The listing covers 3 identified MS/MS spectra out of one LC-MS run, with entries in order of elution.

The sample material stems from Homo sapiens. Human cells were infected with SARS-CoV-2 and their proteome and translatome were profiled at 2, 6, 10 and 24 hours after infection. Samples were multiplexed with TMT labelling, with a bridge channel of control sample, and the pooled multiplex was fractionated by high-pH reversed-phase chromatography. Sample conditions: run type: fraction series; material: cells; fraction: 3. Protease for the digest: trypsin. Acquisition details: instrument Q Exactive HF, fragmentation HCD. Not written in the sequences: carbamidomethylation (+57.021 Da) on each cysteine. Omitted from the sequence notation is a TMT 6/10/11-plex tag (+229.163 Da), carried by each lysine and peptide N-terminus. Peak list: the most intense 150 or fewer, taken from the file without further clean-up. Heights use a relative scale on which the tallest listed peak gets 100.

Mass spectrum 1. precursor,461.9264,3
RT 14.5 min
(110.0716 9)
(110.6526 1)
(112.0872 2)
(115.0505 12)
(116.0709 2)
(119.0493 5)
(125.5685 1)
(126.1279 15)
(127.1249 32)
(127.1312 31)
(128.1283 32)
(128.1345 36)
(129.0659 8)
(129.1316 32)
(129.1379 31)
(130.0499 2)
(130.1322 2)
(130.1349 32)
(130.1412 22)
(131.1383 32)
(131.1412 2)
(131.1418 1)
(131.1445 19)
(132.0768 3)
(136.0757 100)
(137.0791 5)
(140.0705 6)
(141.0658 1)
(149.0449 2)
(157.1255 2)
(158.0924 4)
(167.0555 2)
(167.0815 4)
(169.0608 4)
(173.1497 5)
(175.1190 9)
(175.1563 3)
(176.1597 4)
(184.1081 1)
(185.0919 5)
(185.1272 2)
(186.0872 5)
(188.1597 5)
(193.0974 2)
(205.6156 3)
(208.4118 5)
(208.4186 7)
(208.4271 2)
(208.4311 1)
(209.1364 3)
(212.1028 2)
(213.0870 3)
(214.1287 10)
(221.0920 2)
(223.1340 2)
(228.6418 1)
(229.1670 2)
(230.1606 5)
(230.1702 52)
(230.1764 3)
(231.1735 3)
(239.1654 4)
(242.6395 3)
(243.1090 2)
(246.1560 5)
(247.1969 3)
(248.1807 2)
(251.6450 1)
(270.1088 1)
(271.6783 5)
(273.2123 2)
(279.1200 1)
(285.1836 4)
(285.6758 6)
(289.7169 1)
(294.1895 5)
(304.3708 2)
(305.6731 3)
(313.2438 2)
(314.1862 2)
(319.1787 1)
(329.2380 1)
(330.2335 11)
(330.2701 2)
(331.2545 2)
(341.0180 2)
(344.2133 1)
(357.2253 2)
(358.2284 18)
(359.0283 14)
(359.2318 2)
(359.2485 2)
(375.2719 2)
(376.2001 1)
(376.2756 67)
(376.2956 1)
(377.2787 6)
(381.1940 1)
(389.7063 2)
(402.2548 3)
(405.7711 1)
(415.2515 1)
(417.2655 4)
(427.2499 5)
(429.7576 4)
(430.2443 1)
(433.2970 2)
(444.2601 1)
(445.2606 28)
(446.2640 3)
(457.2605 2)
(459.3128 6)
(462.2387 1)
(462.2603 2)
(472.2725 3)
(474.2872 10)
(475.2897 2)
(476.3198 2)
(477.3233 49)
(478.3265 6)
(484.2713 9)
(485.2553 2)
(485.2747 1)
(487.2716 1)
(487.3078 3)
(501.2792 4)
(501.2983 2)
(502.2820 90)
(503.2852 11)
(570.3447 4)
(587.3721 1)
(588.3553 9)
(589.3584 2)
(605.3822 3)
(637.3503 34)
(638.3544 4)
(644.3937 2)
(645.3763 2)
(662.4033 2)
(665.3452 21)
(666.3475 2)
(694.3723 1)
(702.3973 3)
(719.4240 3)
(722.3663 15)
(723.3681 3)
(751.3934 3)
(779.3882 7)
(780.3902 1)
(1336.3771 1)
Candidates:
1. QSGYGGQTK - confident, 99%
Peak identities: internal GG at 115.05, reporter at 126.13, reporter at 127.12, reporter at 127.13, reporter at 128.13, reporter at 128.13, reporter at 129.13, reporter at 129.14, reporter at 130.13, reporter at 130.13, reporter at 130.14, reporter at 131.14, reporter at 131.14, reporter at 131.14, reporter at 131.14, immonium Y at 136.08, immonium Y+i at 137.08, internal GQ-CO at 158.09, internal GQ at 186.09, internal GY-CO at 193.10, internal GY at 221.09, y2-H2O^2 at 230.16, cleaved tag at 230.17, cleaved tag+i at 231.17, y2^2 at 239.17, internal GGQ at 243.11, y3-H2O^2 at 294.19, a1 at 330.23, b1 at 358.23, b1+i at 359.23, y1-NH3 at 359.25, y1 at 376.28, y1+i at 377.28, a2 at 417.27, b2-H2O at 427.25, b2 at 445.26, b2+i at 446.26, y2-H2O at 459.31, a3 at 474.29, a3+i at 475.29, y2 at 477.32, y2+i at 478.33, b3-H2O at 484.27, b3-NH3 at 485.26, b3-H2O+i at 485.27, b3 at 502.28, b3+i at 503.29, y3-H2O at 587.37, y3-NH3 at 588.36, y3-NH3+i at 589.36, y3 at 605.38, a4 at 637.35, a4+i at 638.35, y4-H2O at 644.39, y4-NH3 at 645.38, y4 at 662.40, b4 at 665.35, b4+i at 666.35, a5 at 694.37, y5-NH3 at 702.40, y5 at 719.42, b5 at 722.37, b5+i at 723.37, a6 at 751.39, b6 at 779.39, b6+i at 780.39

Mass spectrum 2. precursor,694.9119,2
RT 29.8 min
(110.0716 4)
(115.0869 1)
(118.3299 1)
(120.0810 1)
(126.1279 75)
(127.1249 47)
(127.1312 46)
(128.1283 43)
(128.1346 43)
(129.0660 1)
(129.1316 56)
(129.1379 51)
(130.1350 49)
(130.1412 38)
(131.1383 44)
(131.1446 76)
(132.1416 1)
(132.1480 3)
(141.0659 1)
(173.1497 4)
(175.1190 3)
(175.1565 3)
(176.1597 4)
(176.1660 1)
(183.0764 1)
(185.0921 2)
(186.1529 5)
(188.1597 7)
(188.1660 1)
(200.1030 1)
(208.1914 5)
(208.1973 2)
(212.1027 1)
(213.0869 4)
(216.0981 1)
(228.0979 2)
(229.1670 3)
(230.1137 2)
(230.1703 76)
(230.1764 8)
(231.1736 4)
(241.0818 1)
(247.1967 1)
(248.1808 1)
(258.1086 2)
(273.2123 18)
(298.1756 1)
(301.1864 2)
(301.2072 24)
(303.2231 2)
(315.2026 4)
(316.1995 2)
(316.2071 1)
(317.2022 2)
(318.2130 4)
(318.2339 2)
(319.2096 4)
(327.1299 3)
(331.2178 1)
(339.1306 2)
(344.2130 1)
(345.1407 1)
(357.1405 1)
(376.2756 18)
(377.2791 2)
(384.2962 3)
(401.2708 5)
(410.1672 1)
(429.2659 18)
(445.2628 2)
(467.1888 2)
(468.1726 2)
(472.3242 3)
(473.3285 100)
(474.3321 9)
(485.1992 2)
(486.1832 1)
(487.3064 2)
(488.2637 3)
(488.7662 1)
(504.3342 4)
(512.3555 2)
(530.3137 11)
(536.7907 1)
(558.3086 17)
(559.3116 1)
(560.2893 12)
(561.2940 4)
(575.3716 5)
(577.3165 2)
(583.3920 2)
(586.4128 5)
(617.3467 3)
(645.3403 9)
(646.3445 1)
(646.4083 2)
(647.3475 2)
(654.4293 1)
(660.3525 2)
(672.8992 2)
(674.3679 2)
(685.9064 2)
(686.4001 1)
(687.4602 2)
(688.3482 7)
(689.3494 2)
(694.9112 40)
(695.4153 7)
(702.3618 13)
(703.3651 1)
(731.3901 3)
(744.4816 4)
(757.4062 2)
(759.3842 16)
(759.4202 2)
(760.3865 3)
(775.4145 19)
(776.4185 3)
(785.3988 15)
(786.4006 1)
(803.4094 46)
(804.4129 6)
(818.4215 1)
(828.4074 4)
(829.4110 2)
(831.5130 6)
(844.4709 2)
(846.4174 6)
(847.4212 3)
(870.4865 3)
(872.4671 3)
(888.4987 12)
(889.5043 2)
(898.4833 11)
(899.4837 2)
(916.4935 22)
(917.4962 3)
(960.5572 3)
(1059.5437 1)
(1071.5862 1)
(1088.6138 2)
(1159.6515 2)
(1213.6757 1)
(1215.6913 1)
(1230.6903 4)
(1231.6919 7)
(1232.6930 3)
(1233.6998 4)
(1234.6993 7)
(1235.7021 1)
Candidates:
1. AQESGTIPK - confident, 99%
Peak identities: reporter at 126.13, reporter at 127.12, reporter at 127.13, reporter at 128.13, reporter at 128.13, reporter at 129.13, reporter at 129.14, reporter at 130.14, reporter at 130.14, reporter at 131.14, reporter at 131.14, reporter+i at 132.14, reporter+i at 132.15, internal QE-CO at 230.11, cleaved tag at 230.17, cleaved tag+i at 231.17, internal QE at 258.11, a1 at 273.21, b1 at 301.21, internal QES-H2O at 327.13, internal QES at 345.14, y1 at 376.28, y1+i at 377.28, a2 at 401.27, b2 at 429.27, y2 at 473.33, y2+i at 474.33, a3 at 530.31, b3 at 558.31, b3+i at 559.31, y3 at 586.41, a4 at 617.35, b4 at 645.34, b4+i at 646.34, a5 at 674.37, precursor-H2O^2 at 685.91, y4 at 687.46, precursor^2 at 694.91, precursor^2+i at 695.42, b5 at 702.36, b5+i at 703.37, y5 at 744.48, a6 at 775.41, a6+i at 776.42, b6-H2O at 785.40, b6-H2O+i at 786.40, b6 at 803.41, b6+i at 804.41, y6 at 831.51, a7 at 888.50, a7+i at 889.50, b7-H2O at 898.48, b7-H2O+i at 899.48, b7 at 916.49, b7+i at 917.50, y7 at 960.56, y8-NH3 at 1071.59, y8 at 1088.61

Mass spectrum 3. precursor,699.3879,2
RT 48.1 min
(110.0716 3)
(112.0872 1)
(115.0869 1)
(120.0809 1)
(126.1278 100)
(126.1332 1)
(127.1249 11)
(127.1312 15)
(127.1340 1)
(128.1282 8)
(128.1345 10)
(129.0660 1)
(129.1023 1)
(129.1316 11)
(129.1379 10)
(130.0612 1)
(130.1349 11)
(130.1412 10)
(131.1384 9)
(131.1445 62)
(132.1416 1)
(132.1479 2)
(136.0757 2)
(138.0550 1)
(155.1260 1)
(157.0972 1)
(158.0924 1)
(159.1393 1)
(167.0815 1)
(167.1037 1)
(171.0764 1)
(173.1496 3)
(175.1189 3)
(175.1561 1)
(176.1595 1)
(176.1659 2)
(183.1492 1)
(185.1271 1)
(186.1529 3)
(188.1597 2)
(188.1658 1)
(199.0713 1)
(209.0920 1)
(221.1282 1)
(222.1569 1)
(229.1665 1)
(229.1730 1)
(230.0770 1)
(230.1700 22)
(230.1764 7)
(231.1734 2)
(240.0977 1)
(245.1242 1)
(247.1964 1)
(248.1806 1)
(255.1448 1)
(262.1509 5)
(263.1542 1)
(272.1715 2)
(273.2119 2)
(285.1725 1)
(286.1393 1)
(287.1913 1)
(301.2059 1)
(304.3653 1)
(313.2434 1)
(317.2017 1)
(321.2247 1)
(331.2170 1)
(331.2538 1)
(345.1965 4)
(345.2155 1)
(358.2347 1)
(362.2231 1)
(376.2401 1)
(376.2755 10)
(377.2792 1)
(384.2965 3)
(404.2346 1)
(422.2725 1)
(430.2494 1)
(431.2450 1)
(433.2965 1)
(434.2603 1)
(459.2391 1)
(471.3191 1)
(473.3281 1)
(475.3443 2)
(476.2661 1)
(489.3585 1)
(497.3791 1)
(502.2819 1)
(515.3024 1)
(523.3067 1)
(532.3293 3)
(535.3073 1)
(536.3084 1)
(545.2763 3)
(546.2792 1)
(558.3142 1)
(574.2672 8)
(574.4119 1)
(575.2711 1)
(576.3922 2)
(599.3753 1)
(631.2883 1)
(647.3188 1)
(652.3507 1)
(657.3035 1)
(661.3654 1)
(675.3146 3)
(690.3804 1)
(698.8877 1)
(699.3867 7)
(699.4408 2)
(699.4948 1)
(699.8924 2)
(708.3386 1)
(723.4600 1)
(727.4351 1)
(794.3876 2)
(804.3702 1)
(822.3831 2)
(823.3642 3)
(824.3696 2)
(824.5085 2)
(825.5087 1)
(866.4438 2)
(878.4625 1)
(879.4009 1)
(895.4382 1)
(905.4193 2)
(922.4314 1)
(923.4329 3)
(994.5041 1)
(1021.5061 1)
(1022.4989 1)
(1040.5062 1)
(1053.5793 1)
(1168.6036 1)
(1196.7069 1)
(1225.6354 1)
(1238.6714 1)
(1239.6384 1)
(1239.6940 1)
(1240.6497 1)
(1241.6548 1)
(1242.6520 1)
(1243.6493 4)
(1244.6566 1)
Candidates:
1. DNDTFTVK - confident, 99%
Peak identities: immonium F at 120.08, reporter at 126.13, reporter at 126.13, reporter at 127.12, reporter at 127.13, reporter at 127.13, reporter at 128.13, reporter at 128.13, reporter at 129.13, reporter at 129.14, reporter at 130.13, reporter at 130.14, reporter at 131.14, reporter at 131.14, reporter+i at 132.14, reporter+i at 132.15, cleaved tag at 230.17, cleaved tag+i at 231.17, a1 at 317.20, b1 at 345.20, y1 at 376.28, y1+i at 377.28, a2 at 431.25, b2 at 459.24, y2 at 475.34, b3 at 574.27, b3+i at 575.27, y3 at 576.39, a4 at 647.32, b4-H2O at 657.30, b4 at 675.31, precursor-H2O^2 at 690.38, precursor^2 at 699.39, precursor^2+i at 699.89, y4 at 723.46, a5 at 794.39, b5-H2O at 804.37, b5 at 822.38, y5 at 824.51, y5+i at 825.51, a6 at 895.44, b6-H2O at 905.42, b6 at 923.43, a7 at 994.50, b7 at 1022.50, y7 at 1053.58